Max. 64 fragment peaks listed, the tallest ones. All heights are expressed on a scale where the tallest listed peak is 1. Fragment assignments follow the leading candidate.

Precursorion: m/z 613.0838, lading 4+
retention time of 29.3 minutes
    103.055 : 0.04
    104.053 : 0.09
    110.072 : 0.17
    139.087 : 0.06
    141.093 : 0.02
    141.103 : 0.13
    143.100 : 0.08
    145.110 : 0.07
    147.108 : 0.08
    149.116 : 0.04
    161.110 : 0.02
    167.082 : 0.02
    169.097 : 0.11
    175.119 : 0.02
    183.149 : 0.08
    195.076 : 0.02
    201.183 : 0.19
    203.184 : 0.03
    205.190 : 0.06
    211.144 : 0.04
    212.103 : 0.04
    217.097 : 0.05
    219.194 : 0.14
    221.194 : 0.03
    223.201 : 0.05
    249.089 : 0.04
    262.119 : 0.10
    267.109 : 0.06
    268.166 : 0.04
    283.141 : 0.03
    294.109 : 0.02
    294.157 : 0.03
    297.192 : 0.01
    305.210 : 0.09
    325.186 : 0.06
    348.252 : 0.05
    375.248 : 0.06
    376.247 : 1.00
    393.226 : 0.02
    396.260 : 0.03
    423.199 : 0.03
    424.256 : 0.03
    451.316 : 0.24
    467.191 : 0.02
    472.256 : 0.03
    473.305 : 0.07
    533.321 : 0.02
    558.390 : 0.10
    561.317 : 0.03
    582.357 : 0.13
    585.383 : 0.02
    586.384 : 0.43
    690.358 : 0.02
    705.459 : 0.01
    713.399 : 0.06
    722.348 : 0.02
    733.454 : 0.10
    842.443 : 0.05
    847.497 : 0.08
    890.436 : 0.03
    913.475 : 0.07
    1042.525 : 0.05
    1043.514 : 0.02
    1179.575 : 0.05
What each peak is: {"y1": 451.316, "y2": 582.357, "y3": 713.399, "y4": 842.443, "y5": 913.475, "y6": 1042.525, "y7": 1179.575, "b1": 376.247, "b2": 473.305, "b3": 586.384, "b4": 733.454, "b5": 847.497, "a1": 348.252, "a3": 558.390, "a4": 705.459, "int. PA-CO": 141.103, "int. PA": 169.097, "int. PI-CO": 183.149, "int. PI": 211.144, "int. NP": 212.103, "int. FN": 262.119, "int. HE": 267.109, "int. PAV": 268.166, "int. NPA": 283.141, "int. GVH": 294.157, "int. PAVG": 325.186, "int. VGVH": 393.226, "int. GVHE": 423.199, "int. PAVGV": 424.256, "int. HEAE": 467.191, "int. PIFN": 472.256, "int. PAVGVH": 561.317, "imm. M": 104.053, "imm. H": 110.072, "tag ion": 305.210}
Top hit: (+304.21)-APIFNPAVGVHEAEMMK(+304.21) (secure, 99%)
PTMs: an iTRAQ 8-plex tag on the N-terminus and an iTRAQ 8-plex tag on K17; Formula: C96[13C]14H177N27[15N]2O29S2; Calculated monoisotopic mass: 2448.3119 Da; Share of listed intensity explained: 74%; Bonds covered: 12 of 16; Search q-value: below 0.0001; Protein: NAD(P) transhydrogenase, mitochondrial (A0A3Q1H1D4); Position in protein: 131-147; Precursor neutral mass: 2448.306 Da; Residues whose order the peaks leave open: P6-V10

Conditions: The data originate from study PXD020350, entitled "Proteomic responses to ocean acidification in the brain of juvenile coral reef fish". The material is from Acanthochromis polyacanthus. Digestion of the proteins employed trypsin. The peptides were measured on Q Exactive HF.